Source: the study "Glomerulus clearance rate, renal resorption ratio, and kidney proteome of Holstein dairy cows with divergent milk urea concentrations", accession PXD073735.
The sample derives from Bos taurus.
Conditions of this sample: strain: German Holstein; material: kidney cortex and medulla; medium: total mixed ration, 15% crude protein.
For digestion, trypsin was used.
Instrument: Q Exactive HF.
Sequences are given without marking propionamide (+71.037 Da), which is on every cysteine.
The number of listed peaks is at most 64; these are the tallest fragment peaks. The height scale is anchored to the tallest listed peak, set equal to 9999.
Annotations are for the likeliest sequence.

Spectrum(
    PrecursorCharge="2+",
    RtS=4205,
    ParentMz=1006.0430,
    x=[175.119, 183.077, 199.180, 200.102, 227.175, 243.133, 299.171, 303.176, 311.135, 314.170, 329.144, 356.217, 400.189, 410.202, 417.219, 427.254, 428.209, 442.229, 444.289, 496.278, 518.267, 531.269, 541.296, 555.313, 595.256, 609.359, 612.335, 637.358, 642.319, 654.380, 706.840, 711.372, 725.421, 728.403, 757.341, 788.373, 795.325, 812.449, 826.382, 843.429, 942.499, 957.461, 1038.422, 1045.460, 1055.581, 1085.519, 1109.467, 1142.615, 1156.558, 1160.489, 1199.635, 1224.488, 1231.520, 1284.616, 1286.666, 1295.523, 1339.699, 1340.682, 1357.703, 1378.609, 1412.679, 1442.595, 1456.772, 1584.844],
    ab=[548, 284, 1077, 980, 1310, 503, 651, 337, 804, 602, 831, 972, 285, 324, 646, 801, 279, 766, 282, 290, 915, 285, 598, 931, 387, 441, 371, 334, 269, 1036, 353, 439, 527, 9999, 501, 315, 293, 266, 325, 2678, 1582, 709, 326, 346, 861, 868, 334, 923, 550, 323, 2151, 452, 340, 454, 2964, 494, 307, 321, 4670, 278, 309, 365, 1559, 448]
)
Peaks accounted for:
175.119	y1 +R
303.176	y2 +Q
417.219	y3 +N
518.267	y4 +T
728.403	y6 +PL
843.429	y7 +D
942.499	y8 +V
1055.581	y9 +L
1142.615	y10 +S
1199.635	y11 +G
1286.666	y12 +S
1357.703	y13 +A
1456.772	y14 +V
1584.844	y15 +Q
227.175	b2 +LL
356.217	b3 +E
427.254	b4 +A
555.313	b5 +Q
654.380	b6 +V
725.421	b7 +A
812.449	b8 +S
400.189	y3-NH3
711.372	y6-NH3
1339.699	y13-H2O
1340.682	y13-NH3
637.358	b6-NH3
199.180	a2
200.102	int(AQ)
243.133	int(LE)
299.171	int(AQV)
311.135	int(EAQ-H2O)
314.170	int(LEA)
329.144	int(EAQ)
442.229	int(LEAQ)
Best hit: LLEAQVASGSLVDPLTNQR, probability 99%
PTMs: none | Chemical formula: C86H147N25O30 | Calculated monoisotopic mass: 2010.0746 Da | Mass error: -1.6 ppm | Matched intensity: 79% | Bonds covered: 16 of 18 | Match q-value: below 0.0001 | From protein: Epiplakin 1 (EPPK1, A0A3Q1LMV9) | Protein positions: 1278-1296 | Species: Bos taurus | Measured neutral mass: 2010.071 Da